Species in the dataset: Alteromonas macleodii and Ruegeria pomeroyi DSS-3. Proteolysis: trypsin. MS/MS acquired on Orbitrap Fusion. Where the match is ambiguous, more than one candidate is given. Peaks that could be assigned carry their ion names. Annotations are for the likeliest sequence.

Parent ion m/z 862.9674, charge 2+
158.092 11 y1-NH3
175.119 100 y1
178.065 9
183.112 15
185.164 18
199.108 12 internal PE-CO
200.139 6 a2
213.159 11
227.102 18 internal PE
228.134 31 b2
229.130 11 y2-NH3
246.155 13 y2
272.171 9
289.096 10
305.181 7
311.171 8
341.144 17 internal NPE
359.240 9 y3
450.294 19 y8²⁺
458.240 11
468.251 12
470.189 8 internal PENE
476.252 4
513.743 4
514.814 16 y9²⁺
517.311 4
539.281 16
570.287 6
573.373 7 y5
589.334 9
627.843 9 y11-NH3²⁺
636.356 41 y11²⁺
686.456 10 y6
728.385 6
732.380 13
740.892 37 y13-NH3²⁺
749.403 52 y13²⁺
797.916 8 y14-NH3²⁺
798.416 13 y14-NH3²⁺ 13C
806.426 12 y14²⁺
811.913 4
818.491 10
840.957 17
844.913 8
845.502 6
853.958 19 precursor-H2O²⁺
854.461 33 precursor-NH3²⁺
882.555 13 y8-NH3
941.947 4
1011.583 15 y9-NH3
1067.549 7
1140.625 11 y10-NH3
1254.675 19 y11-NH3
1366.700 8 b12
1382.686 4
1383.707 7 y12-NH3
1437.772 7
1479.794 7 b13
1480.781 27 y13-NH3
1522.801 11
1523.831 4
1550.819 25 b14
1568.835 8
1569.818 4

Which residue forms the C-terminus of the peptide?
Arginine, symbol R.

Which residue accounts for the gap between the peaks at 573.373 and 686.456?
The separation is 113.083, consistent with leucine or isoleucine (L/I) at residue mass 113.084.

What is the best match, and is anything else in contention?
LNPENEEGRLTLIAR
Est. probability: 0.99
Not ruled out: none close

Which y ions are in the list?
y1, y2, y3, y5, y6, y8, y9, y11, y13 and y14.